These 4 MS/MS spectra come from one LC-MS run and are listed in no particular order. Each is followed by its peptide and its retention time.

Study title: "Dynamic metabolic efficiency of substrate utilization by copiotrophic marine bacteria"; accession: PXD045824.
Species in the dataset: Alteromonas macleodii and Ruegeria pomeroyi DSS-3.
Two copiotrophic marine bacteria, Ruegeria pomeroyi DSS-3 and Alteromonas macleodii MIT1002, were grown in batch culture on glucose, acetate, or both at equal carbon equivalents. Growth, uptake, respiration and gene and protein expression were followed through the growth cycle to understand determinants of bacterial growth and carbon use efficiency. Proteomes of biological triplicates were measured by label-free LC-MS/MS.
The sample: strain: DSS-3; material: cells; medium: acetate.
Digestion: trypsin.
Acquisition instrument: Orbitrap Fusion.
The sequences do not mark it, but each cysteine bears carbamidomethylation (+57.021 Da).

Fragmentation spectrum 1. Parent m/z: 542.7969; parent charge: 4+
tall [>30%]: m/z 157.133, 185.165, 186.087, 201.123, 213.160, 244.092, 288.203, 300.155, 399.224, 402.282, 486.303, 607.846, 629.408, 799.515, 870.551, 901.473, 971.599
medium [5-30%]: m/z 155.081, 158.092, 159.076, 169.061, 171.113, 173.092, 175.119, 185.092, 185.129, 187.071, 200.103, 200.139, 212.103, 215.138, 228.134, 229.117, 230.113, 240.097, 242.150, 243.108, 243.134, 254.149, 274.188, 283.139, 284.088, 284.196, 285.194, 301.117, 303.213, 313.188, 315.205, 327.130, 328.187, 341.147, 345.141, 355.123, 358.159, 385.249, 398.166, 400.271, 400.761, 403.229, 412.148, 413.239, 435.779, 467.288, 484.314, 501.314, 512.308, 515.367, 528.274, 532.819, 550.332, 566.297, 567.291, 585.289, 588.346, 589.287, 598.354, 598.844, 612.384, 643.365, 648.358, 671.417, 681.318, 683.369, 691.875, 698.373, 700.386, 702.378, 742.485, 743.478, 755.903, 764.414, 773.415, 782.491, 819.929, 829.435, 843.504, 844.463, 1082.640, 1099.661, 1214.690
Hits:
1. VLADLEGANADQTAGINIVRK: 0.99
Explained peaks: 185.17 a2; 799.52 y7; 629.41 y5; 870.55 y8; 300.16 internal-LAD; 213.16 b2; 971.60 y9; 607.85 y11²⁺; 157.13 internal-LA-CO; 399.22 b4; 186.09 internal-AN; 486.30 y9²⁺; 402.28 y3; 201.12 internal-DL-CO; 244.09 internal-DQ; 643.37 y12²⁺; 303.21 y2; 700.39 y13²⁺; 187.07 internal-AD; 185.13 internal-LA; 158.09 internal-AN-CO; 764.41 y15²⁺; 435.78 y8²⁺; 515.37 y4; 550.33 y10²⁺; 512.31 b5; 1099.66 y10; 242.15 internal-AGI; 229.12 internal-DL; 243.13 internal-LE; 212.10 internal-QT-H2O; 230.11 internal-QT; 612.38 y5-NH3; 698.37 b7; 327.13 internal-DQT-H2O; 598.84 y11-H2O²⁺; 1214.69 y11; 484.31 a5; 243.11 internal-GAN; 215.14 internal-LE-CO; 755.90 y15-NH3²⁺; 200.14 internal-IN-CO; 173.09 internal-TA; 691.88 y13-NH3²⁺; 228.13 internal-IN; 159.08 internal-AD-CO; 284.20 b3; 171.11 internal-GI; 413.24 internal-LADL; 782.49 y7-NH3; 1082.64 y10-NH3; 819.93 y16-H2O²⁺; 315.21 y5²⁺; 358.16 internal-DLE; 345.14 internal-DQT; 155.08 internal-TA-H2O
Eluted at 84.9 min

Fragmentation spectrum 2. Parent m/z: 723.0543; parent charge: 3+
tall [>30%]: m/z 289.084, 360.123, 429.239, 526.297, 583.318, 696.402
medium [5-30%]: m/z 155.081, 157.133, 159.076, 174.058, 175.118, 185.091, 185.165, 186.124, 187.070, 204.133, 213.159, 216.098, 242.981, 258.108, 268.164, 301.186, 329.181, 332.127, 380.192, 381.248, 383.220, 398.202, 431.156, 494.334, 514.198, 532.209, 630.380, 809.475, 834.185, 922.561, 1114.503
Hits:
1. (+42.01)-MDAATMTTPAVLILLGPPGAGK: 0.99
Explained peaks: 583.32 y7; 526.30 y6; 360.12 b3; 289.08 b2; 696.40 y8; 429.24 y5; 514.20 b5-H2O; 431.16 b4; 268.16 internal-PAV; 494.33 internal-PAVLI; 1114.50 b11-H2O; 809.48 y9; 922.56 y10; 381.25 internal-PAVL; 532.21 b5; 187.07 internal-DA; 159.08 internal-DA-CO; 174.06 b1; 213.16 internal-VL; 332.13 a3; 155.08 internal-GP; 185.17 internal-VL-CO; 380.19 internal-PPGAG; 204.13 y2; 186.12 y2-H2O; 258.11 internal-DAA
Eluted at 144.7 min

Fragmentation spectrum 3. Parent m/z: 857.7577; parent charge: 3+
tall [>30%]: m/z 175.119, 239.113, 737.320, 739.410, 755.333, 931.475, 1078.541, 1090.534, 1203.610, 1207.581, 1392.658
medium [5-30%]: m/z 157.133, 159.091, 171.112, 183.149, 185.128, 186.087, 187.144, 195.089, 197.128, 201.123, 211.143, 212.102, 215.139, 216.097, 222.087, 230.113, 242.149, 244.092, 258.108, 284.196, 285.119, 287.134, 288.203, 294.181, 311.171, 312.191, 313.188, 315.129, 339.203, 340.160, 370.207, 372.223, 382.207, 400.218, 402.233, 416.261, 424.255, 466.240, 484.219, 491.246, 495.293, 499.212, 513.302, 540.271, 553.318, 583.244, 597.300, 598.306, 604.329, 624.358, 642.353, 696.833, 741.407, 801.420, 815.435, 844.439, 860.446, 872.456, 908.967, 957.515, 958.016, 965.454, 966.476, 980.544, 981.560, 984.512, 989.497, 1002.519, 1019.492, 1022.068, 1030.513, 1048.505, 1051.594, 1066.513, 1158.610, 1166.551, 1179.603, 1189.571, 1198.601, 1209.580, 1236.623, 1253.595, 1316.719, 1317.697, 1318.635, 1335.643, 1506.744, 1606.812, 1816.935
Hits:
1. THTQDATPLTLGQEFSGYAHQIR: 0.99
Explained peaks: 239.11 b2; 1078.54 y9; 931.48 y8; 755.33 b7; 1392.66 y12; 1207.58 y10; 737.32 b7-H2O; 175.12 y1; 844.44 y7; 294.18 internal-TPL-H2O; 624.36 y5; 860.45 y15²⁺; 1048.51 b10-H2O; 186.09 internal-GQ; 400.22 internal-TLGQ; 553.32 y4; 183.15 internal-PL-CO; 965.45 b9; 312.19 internal-TPL; 1335.64 y11; 908.97 y16²⁺; 242.15 internal-QI; 416.26 y3; 211.14 internal-PL; 288.20 y2; 340.16 b3; 171.11 internal-LG; 466.24 y8²⁺; 215.14 internal-LT; 315.13 internal-QDA; 1179.60 b11; 1236.62 b12; 197.13 internal-LT-H2O; 230.11 internal-TQ; 1189.57 y10-H2O; 1066.51 b10; 187.14 internal-LT-CO; 583.24 b5; 258.11 internal-QE; 212.10 internal-TQ-H2O; 244.09 internal-QD; 1606.81 y14; 1816.94 y16; 696.83 y12²⁺; 216.10 internal-QD-CO
Eluted at 103.0 min

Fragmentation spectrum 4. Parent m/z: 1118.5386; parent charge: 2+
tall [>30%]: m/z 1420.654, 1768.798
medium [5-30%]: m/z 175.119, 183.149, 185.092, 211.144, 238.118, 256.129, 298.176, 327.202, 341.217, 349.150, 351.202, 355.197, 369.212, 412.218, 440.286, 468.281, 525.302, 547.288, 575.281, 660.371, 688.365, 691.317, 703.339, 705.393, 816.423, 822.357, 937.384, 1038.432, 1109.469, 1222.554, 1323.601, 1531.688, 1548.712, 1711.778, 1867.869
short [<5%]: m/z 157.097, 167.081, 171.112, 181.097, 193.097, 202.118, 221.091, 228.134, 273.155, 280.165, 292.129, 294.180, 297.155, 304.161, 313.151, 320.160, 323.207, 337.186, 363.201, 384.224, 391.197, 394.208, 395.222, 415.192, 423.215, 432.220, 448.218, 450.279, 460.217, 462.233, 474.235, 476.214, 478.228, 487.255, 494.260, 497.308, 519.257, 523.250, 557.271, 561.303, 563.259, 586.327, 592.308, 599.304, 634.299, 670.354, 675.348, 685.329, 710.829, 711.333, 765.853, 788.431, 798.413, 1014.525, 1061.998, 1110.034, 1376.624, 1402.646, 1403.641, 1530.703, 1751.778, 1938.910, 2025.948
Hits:
1. IPSAVGYQPTLATDMGAMQER: 0.99
Explained peaks: 1420.65 y13; 1768.80 y16; 355.20 internal-PSAV; 822.36 y7; 256.13 internal-PSA; 369.21 b4; 1109.47 y10; 1548.71 y14; 440.29 a5; 816.42 b8; 468.28 b5; 238.12 internal-PSA-H2O; 1531.69 y14-NH3; 575.28 internal-PSAVGY; 1038.43 y9; 1711.78 y15; 341.22 a4; 660.37 a7; 412.22 internal-PSAVG; 351.20 b4-H2O; 349.15 internal-GYQ; 688.37 b7; 1222.55 y11; 691.32 y6; 211.14 b2; 525.30 b6; 298.18 b3; 1867.87 y17; 185.09 internal-PS; 175.12 y1; 1323.60 y12; 937.38 y8; 183.15 a2; 1403.64 y13-H2O isotope; 2025.95 y19; 1402.65 y13-H2O; 167.08 internal-PS-H2O; 563.26 y4; 448.22 internal-VGYQ; 432.22 y3; 292.13 internal-YQ; 280.17 b3-H2O; 1530.70 y14-H2O; 1751.78 y16-NH3; 1062.00 y20²⁺; 497.31 a6; 221.09 internal-GY; 765.85 y14-H2O²⁺; 193.10 internal-GY-CO; 788.43 a8; 798.41 b8-H2O; 304.16 y2; 320.16 internal-VGY; 634.30 y5; 670.35 b7-H2O; 228.13 internal-AVG; 391.20 internal-AVGY; 1110.03 prec-NH3²⁺; 711.33 y13²⁺ isotope; 710.83 y13²⁺; 157.10 internal-VG; 1938.91 y18; 1014.53 b10; 171.11 internal-AV; 599.30 internal-PTLATD; 415.19 y3-NH3
Eluted at 98.4 min